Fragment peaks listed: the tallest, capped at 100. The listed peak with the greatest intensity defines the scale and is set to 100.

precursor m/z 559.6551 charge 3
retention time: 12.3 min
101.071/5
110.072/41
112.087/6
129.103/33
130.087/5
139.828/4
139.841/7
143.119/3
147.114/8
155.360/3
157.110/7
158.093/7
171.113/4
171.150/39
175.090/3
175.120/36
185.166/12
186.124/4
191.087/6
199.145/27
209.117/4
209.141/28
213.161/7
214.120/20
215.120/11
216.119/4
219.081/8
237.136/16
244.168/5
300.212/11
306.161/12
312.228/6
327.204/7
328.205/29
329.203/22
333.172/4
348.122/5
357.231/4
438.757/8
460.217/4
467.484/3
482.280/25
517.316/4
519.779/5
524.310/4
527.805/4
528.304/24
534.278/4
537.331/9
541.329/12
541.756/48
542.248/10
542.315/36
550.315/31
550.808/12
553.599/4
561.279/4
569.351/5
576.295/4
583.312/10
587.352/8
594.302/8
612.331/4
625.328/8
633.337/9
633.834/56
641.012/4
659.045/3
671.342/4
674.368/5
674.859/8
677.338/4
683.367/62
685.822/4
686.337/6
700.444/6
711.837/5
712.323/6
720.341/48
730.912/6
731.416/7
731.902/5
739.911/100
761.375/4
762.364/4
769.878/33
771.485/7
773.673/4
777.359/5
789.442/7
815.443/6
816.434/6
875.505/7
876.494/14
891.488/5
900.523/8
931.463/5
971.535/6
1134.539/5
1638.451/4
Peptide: VVIVTSDHTRPLPSR
Assignment confidence: 0.99
Mods: none; Elemental formula: C73H125N23O22; Monoisotopic mass: 1675.9370 Da; Precursor mass error: +3.9 ppm; Matched intensity: 37%; Bonds covered: 7 of 14; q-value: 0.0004; Order taken from the database: S6-D7, H8-S14
Marked peaks:
ion	m/z
y1	175.120
y8++	482.280
y10++	583.312
y11++	633.834
y12++	683.367
y13++	739.911
y14++	789.442
b2	199.145
b3	312.228
y1-H2O	157.110
y1-NH3	158.093
y12-H2O++	674.368
y12-NH3++	674.859
y13-H2O++	730.912
a2	171.150
imm. H	110.072
imm. R-NH3	112.087
y13-H2O++ isotope	731.416

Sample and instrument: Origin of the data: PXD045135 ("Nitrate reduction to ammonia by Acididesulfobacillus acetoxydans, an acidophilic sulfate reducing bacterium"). Taxon: Acididesulfobacillus acetoxydans. Recorded for this sample: strain: DSM 29876; material: cells; medium: anoxic basal medium with glycerol and yeast extract; time: mid-exponential phase; treatment: sulfate as electron acceptor (20 mM sulfate). Proteolysis was carried out with trypsin. Spectra from Orbitrap Exploris 480, fragmentation method HCD.